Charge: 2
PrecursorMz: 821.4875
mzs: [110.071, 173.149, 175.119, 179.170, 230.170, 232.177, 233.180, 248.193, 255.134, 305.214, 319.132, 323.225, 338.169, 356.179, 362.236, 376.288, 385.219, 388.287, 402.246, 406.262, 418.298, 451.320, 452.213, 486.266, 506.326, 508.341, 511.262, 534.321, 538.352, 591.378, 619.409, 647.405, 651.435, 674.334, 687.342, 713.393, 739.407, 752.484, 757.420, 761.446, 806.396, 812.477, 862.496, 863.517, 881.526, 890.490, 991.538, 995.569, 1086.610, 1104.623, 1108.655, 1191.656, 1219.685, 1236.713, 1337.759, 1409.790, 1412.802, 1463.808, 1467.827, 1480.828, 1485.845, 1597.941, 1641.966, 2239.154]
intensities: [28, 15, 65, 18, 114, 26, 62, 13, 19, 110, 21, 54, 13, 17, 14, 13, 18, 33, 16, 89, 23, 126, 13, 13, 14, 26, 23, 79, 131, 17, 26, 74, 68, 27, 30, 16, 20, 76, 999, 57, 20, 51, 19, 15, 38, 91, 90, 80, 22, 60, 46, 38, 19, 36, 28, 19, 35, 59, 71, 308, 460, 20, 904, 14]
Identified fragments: 451.320 -> y1 +K[TMTpro], 538.352 -> y2 +S, 651.435 -> y3 +L, 752.484 -> y4 +T, 881.526 -> y5 +E, 995.569 -> y6 +N, 1108.655 -> y7 +L, 1236.713 -> y8 +Q, 406.262 -> b1 +[TMTpro]-T, 534.321 -> b2 +Q, 647.405 -> b3 +L, 761.446 -> b4 +N, 890.490 -> b5 +E, 991.538 -> b6 +T, 1104.623 -> b7 +L, 1191.656 -> b8 +S, 863.517 -> y5-H2O, 1219.685 -> y8-NH3, 1086.610 -> b7-H2O, 506.326 -> a2, 619.409 -> a3, 862.496 -> a5, 812.477 -> p-H2O^2+, 1641.966 -> p, 305.214 -> intact tag
Best match: [TMTpro]-TQLNETLSK[TMTpro] - 99%
Molecular formula: C59[13C]14H126N14[15N]4O23
Theoretical neutral mass: 1640.9594 Da
Precursor mass error: +0.6 ppm
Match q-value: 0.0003
From protein: Kinectin isoform X1 (KTN1, A0A9F2NVD8)
Residues: 1216-1224
Species: Python bivittatus
Precursor neutral mass: 1640.960 Da
Order not shown by the fragments: none

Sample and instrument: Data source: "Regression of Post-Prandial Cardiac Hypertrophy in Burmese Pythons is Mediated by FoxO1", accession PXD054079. Sample from Python bivittatus. The study asks how post-prandial cardiac hypertrophy in Burmese pythons regresses during fasting after a meal. Python ventricular tissue from several feeding timepoints (2 pythons per timepoint, 2 preparations per ventricle) was profiled by TMT-based proteomics alongside transcriptomics, and FoxO1 function was tested in cultured cardiomyocytes treated with post-fed python plasma. Digestion was done with trypsin. Measurements were performed with Q Exactive HF-X as the instrument. Fragment peaks have been charge-reduced to 1+ wherever their charge could be determined.